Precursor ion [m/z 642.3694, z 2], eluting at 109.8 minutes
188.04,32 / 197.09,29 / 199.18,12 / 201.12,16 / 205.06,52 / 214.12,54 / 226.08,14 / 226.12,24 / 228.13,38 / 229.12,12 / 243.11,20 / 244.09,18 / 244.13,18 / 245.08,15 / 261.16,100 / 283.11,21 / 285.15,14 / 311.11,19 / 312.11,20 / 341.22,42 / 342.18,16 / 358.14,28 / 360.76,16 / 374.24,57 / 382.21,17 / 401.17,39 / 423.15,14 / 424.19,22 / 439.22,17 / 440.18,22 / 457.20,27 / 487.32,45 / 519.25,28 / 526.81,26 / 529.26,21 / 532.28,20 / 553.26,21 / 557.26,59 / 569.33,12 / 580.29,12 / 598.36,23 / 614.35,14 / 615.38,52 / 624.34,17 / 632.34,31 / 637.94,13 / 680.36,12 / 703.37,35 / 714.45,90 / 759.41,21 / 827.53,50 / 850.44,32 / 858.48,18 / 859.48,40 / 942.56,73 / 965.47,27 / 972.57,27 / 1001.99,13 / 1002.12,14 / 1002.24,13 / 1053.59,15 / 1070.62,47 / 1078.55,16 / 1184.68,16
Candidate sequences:
1) VNQDIVQLINK: firm, 99%
Modified residues: none | Formula: C56H98N16O18 | Calculated mass: 1282.7245 Da | Precursor error: -0.2 ppm | Matched intensity: 52% | Bonds covered: 8 of 10 | Protein's organism: Chlorobaculum tepidum | Order not fixed by the main ion series: V1-N2, N10-K11
Fragment ions: 197.09 [b2-NH3]; 201.12 [int DI-CO]; 214.12 [b2]; 228.13 [int VQ]; 229.12 [int DI]; 243.11 [int NQ]; 244.09 [int QD]; 244.13 [y2-NH3]; 261.16 [y2]; 341.22 [int IVQ]; 342.18 [b3]; 358.14 [int NQD]; 374.24 [y3]; 440.18 [b4-NH3]; 457.20 [b4]; 487.32 [y4]; 526.81 [y9-H2O++]; 553.26 [b5-NH3]; 598.36 [y5-NH3]; 615.38 [y5]; 714.45 [y6]; 827.53 [y7]; 942.56 [y8]; 1053.59 [y9-NH3]; 1070.62 [y9]
Probable co-eluting peptide: M[+15.9949]YLVNLGVSGGR/2 at m/z 641.34, with 311.11 [b2]; 424.19 [b3]; 532.28 [y6]; 759.41 [y8]; 858.48 [y9]

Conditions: Origin (species): Chlorobaculum tepidum TLS. For digestion, trypsin was used. Tandem mass spectra were obtained by HCD.